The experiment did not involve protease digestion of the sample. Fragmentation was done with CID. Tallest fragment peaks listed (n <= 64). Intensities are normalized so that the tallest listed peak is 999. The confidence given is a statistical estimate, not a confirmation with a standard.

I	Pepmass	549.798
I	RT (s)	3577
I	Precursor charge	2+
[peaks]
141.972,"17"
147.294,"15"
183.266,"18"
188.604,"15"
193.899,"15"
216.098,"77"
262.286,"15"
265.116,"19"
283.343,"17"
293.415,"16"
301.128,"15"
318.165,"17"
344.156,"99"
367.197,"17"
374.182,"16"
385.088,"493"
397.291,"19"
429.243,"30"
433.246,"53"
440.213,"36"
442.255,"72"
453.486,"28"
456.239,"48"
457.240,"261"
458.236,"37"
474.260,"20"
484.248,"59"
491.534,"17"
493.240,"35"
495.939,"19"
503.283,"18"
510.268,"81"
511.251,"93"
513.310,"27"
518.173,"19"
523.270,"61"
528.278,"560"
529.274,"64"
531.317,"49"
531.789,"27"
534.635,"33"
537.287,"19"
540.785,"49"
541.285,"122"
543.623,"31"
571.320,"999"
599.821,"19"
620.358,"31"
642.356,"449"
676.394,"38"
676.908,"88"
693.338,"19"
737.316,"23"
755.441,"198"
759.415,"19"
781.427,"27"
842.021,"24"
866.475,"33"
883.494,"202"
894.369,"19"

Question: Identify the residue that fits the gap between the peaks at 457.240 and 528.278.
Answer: A difference of 71.038 is observed; it matches alanine (A), residue mass 71.037.

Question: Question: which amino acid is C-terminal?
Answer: L/I, leucine or isoleucine.

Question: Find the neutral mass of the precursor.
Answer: By the relation M = (m/z − 1.00728) × 2, M is 1097.581 Da.

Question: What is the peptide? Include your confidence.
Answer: SQQLAPREGI
Confidence in the match: 0.99

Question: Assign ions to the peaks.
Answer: 216.098 is b2+; 318.165 is y3+; 344.156 is b3+; 429.243 is a4+; 433.246 is y8-H2O++; 440.213 is b4-NH3+; 442.255 is y8++; 457.240 is b4+; 484.248 is b9++; 510.268 is b5-H2O+; 511.251 is b5-NH3+; 528.278 is b5+; 541.285 is precursor-NH3++; 571.320 is y5+; 642.356 is y6+; 755.441 is y7+; 781.427 is b7+; 866.475 is y8-NH3+; 883.494 is y8+

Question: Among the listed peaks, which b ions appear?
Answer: b2, b3, b4, b5, b7 and b9.

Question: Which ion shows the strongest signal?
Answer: For m/z 571.320, the assignment is y5+: the last 5 residues (PREGI), charge 1+.

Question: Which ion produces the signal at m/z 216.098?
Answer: Peak at m/z 216.098, assigned b2+: the first 2 residues (SQ), charge 1+.